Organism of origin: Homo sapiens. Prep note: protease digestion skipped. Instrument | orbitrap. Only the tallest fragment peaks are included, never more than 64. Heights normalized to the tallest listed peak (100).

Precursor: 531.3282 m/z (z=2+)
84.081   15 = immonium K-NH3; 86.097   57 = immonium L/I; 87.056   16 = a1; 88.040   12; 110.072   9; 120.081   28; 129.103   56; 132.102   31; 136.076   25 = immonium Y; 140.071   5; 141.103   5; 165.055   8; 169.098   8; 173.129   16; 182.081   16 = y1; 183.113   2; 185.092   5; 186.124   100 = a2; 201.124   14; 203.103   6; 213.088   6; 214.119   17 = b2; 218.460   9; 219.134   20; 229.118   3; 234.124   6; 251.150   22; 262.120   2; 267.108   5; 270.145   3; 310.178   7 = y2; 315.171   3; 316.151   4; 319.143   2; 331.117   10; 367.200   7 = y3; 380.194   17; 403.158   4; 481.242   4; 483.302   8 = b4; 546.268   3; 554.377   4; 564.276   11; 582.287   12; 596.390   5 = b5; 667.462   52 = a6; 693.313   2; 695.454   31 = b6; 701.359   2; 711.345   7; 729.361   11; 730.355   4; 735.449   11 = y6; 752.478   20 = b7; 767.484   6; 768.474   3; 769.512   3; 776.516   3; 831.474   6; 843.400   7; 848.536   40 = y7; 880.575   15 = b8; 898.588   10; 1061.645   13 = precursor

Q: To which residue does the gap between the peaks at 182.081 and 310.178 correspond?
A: Observed 128.097, residue mass 128.095, matched to lysine (K).

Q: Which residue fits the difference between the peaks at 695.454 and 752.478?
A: With a residue mass of 57.021, glycine (G) matches the gap of 57.024.

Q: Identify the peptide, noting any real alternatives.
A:
- NVIRLVGKY | 0.99
Looks chimeric with: IHETTFNSI, charge 2, m/z 531.27; its peaks: y1 132.102, y2 219.134, b2 251.150, b3 380.194, b4 481.242, b5 582.287, b6 729.361, b7 843.400